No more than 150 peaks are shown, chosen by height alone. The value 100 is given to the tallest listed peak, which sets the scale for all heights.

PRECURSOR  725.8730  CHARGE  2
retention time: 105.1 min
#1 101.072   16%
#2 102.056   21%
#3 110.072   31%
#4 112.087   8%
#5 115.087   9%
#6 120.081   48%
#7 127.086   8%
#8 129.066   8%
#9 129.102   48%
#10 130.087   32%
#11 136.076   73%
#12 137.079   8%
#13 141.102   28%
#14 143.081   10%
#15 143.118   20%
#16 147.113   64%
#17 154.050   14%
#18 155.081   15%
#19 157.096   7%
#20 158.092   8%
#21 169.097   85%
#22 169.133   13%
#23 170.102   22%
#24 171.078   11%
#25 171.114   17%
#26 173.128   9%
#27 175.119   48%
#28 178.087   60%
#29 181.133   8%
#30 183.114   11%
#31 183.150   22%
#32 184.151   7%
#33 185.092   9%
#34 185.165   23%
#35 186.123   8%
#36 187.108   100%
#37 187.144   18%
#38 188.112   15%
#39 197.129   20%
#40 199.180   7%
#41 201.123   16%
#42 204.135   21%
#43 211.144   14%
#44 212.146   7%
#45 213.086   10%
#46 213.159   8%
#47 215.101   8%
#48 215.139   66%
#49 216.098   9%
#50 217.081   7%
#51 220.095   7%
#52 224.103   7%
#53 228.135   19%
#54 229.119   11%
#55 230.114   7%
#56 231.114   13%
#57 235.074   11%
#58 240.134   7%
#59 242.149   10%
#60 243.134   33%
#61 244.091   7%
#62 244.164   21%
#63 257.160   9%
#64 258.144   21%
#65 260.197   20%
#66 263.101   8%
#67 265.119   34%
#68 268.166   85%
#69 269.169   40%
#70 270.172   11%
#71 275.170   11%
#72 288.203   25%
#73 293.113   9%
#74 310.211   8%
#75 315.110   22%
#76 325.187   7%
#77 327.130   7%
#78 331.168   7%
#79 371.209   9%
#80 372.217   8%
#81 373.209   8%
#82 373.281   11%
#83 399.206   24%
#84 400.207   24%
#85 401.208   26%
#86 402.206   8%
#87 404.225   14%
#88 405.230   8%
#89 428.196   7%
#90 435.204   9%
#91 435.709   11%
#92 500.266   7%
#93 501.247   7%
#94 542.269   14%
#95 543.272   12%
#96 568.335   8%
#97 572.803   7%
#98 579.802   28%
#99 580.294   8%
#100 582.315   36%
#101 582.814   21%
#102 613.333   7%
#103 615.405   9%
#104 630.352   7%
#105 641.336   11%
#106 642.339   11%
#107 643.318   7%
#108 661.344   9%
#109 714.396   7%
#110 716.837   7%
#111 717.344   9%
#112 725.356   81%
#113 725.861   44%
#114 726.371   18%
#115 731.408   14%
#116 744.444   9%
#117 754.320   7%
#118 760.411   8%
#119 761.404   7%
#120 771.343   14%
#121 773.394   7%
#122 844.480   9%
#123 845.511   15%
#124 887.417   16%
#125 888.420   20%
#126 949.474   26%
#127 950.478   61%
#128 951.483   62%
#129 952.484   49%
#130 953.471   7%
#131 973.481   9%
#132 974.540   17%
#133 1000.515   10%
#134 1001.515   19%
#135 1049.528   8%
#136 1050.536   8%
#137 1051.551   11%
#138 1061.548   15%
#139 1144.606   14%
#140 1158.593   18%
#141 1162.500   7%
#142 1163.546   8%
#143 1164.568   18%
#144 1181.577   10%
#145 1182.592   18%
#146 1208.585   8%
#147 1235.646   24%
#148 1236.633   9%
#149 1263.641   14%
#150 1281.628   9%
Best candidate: LESM[Oxidation]ETELEILK
Certainty: good
Formula: C62H107N13O24S | Theoretical neutral mass: 1449.7273 Da | Error: +2.9 ppm | Share of listed intensity explained: 12% | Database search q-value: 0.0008 | Source protein: Dynactin subunit 1 (dnc-1, E2JKZ0) | Position in protein: 434-445 | Measured neutral mass: 1449.731 Da | Order not shown by the fragments: L1-E2, S3-M4, E5-T6, L8-E9
Fragment matches: 215.139 -> a2, 147.113 -> y1, 129.102 -> y1-H2O, 243.134 -> b2, 130.087 -> y1-NH3, 102.056 -> imm E, 260.197 -> y2, 974.540 -> y8, 1144.606 -> y10-CH4SO, 373.281 -> y3, 615.405 -> y5, 744.444 -> y6

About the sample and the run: The study covers Caenorhabditis elegans and Homo sapiens. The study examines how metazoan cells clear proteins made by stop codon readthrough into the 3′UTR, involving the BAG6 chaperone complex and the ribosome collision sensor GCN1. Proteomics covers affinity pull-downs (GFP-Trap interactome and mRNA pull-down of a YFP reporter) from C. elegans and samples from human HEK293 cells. The peptides result from digestion with trypsin. Measured on Q Exactive HF (HCD).